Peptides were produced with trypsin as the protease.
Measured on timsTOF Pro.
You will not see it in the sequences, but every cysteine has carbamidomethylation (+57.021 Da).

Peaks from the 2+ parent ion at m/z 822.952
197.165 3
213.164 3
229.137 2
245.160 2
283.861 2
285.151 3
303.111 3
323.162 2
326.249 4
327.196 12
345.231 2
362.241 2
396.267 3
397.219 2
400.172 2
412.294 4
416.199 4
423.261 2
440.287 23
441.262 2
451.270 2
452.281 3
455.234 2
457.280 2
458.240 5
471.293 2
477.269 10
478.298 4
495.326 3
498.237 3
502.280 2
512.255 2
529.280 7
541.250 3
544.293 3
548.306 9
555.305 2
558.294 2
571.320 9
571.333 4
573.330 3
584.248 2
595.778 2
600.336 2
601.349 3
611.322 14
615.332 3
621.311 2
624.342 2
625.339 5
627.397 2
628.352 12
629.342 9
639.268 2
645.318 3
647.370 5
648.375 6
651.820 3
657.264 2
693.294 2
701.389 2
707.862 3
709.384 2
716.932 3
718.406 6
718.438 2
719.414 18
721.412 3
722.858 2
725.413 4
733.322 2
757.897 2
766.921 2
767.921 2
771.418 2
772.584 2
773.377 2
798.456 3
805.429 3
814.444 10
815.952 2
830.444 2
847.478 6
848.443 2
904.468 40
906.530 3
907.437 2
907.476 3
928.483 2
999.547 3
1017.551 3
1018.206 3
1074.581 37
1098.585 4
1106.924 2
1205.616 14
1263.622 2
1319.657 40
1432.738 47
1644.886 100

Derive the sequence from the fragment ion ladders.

Charge 2+ and m/z 822.952 put the neutral mass of the precursor at 1643.889 Da.

y fragments, read from the C-terminus, starting with one water and one proton (19.018):
y 362.241: +343.223 = a gap of unknown composition
y 477.269: +115.028 = D
y 548.306: +71.037 = A
y 647.370: +99.064 = V
y 718.406: +71.036 = A
y 904.468: +186.062 = a gap that may be W, or A + D, or E + G (this step gives no order)
y 1017.551: +113.083 = L/I
y 1074.581: +57.030 = G
y 1205.616: +131.035 = M
y 1319.657: +114.041 = N
y 1432.738: +113.081 = L/I
Going from the last y ion to the whole peptide (MH+): 212.16 = a gap that may be L/I + V (this step gives no order)

We read the b series from the N-terminus, starting from a proton (1.007):
b 326.249: +325.242 = a gap of unknown composition
b 440.287: +114.038 = N
b 571.333: +131.046 = M
b 628.352: +57.019 = G
b 798.456: +170.104 = a gap that may be A + V, or G + L/I (this step gives no order)

The complement of y 904.468 lies 57.02 from b 798.456: G
The complement of y 718.406 lies 129.04 from b 798.456: E

These steps get as far as <212.16>LNMGLGEAVAD<343.223>, leaving the gaps open. Leu and Ile weigh the same, so both are written L.

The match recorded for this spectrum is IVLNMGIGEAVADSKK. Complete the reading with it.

212.16 Da is IV, whose residues add up to 212.152.
343.223 Da is SKK, whose residues add up to 343.222.
Calculated mass 1643.892 Da; observed 1643.889 Da.

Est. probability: 99%
Fragment assignments:
| m/z | ion |
|---|---|
| 1432.738 | y14 |
| 1319.657 | y13 |
| 904.468 | y9 |
| 1074.581 | y11 |
| 440.287 | b4 |
| 611.322 | b6-NH3 |
| 1205.616 | y12 |
| 628.352 | b6 |
| 814.444 | parent-NH3^2 |
| 477.269 | y4 |
| 548.306 | y5 |
| 529.280 | y11-NH3^2 |
| 718.406 | y7 |
| 647.370 | y6 |
| 326.249 | b3 |
| 416.199 | internal-LNMG |
| 571.333 | b5 |
| 412.294 | a4 |
| 999.547 | y10-H2O |
| 1017.551 | y10 |
| 798.456 | b8 |
| 303.111 | internal-NMG |
| 651.820 | y13-NH3^2 |
| 707.862 | y14-H2O^2 |
| 362.241 | y3 |
| 757.897 | y15-NH3^2 |
| 701.389 | y7-NH3 |
| 423.261 | b4-NH3 |